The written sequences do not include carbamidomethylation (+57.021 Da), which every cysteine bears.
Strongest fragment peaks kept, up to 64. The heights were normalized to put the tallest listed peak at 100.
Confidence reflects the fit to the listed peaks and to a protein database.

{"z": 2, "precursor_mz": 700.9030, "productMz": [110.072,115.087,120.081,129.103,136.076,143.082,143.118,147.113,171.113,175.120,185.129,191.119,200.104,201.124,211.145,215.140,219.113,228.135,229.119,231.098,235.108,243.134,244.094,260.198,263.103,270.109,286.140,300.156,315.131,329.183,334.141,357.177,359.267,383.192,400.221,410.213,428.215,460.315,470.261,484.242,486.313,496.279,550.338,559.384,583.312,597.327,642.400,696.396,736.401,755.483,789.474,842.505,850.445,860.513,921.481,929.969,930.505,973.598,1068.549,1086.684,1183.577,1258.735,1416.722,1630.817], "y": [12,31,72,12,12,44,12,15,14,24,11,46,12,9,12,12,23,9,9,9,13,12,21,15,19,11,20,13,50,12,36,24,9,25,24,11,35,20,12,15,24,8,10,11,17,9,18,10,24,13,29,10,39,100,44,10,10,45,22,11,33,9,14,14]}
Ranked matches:
  LDGALVLDKDITK	0.90
Chemical formula: C62H109N15O21
Monoisotopic mass: 1399.7922 Da
Mass error: -0.6 ppm
Intensity explained: 8%
Cleavages seen: 5 of 12
Neutral mass: 1399.791 Da
Residues whose order the peaks leave open: L1-D2, V6-T12
Labelled peaks:
b4: 357.177
b3: 286.140
y1: 147.113
a4: 329.183
b5: 470.261
y1-18: 129.103
a2: 201.124
b2: 229.119

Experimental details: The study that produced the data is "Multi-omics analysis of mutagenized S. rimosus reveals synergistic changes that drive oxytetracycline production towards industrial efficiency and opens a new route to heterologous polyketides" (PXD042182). The biological source of the sample is Streptomyces rimosus subsp. rimosus. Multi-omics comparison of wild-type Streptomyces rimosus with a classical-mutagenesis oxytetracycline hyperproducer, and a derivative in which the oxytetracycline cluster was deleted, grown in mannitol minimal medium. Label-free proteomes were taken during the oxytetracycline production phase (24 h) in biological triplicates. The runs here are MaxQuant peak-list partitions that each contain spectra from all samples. Sample details: material: cells. Digestion of the proteins employed trypsin. For these measurements the instrument was Q Exactive HF. Processing: isotope clusters collapsed and converted to charge 1; other peaks left as measured.